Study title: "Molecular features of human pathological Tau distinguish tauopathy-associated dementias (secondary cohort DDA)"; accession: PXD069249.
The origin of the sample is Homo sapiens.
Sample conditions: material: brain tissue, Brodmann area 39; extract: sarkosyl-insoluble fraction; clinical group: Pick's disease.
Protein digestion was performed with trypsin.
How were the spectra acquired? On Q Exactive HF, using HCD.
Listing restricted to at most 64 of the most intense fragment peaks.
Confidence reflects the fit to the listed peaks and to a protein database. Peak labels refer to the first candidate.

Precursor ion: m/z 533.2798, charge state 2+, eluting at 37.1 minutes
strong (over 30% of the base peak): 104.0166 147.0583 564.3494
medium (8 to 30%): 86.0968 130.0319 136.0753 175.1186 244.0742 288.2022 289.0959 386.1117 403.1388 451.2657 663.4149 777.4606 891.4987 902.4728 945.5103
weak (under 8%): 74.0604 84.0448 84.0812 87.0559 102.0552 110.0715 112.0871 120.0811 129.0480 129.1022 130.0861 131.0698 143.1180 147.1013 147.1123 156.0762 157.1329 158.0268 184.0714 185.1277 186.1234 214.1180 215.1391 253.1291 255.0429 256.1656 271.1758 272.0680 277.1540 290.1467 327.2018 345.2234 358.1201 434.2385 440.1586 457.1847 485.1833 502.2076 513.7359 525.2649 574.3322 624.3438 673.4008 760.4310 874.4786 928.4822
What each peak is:
175.1186 y1 +R
288.2022 y2 +I
451.2657 y3 +Y
564.3494 y4 +L
663.4149 y5 +V
777.4606 y6 +N
891.4987 y7 +N
289.0959 b2 +C[+71.0371]N
403.1388 b3 +N
502.2076 b4 +V
271.1758 y2-NH3
434.2385 y3-NH3
760.4310 y6-NH3
874.4786 y7-NH3
272.0680 b2-NH3
386.1117 b3-NH3
485.1833 b4-NH3
147.0583 a1
186.1234 int NV-CO
214.1180 int NV
277.1540 int LY
327.2018 int NVL
86.0968 immonium L/I
87.0559 immonium N
112.0871 immonium R-NH3
136.0753 immonium Y
Proposed peptide: C[+71.0371]NNVLYIR
Confidence in the match: high, 99%
Runners-up: none in contention
Formula: C46H76N14O13S | Cleavages seen: 7 of 7 | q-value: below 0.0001 | Organism: Homo sapiens | Order taken from the database: none